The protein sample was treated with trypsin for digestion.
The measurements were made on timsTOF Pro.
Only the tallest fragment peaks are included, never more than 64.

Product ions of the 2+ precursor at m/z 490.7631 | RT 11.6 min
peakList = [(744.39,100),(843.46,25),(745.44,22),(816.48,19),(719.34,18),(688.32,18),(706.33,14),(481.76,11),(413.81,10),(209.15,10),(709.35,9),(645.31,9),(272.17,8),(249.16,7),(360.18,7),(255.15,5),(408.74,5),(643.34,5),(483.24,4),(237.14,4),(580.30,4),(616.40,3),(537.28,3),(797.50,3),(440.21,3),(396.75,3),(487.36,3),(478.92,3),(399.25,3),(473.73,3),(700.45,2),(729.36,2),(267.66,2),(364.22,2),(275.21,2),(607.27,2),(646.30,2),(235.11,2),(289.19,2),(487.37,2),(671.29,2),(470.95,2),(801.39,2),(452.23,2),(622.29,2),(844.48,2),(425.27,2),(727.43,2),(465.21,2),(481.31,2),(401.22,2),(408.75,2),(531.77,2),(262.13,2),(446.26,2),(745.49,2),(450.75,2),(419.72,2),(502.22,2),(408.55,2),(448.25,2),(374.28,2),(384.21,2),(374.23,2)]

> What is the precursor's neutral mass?
Take the m/z, subtract 1.00728, multiply what remains by 2, and you get 979.512 Da.

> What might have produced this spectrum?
{"HVTLEQ(+0.98)PR": 0.98}

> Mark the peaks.
237.14 -> b2+, 255.15 -> y2-NH3+, 272.17 -> y2+, 401.22 -> y3+, 481.76 -> precursor-H2O++, 580.30 -> b5+, 643.34 -> y5+, 709.35 -> b6+, 744.39 -> y6+, 843.46 -> y7+

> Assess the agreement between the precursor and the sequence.
Expected m/z 490.7616; deviation +3.0 ppm.

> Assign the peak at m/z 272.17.
m/z 272.17, ion y2+, the last 2 residues (PR), charge 1+.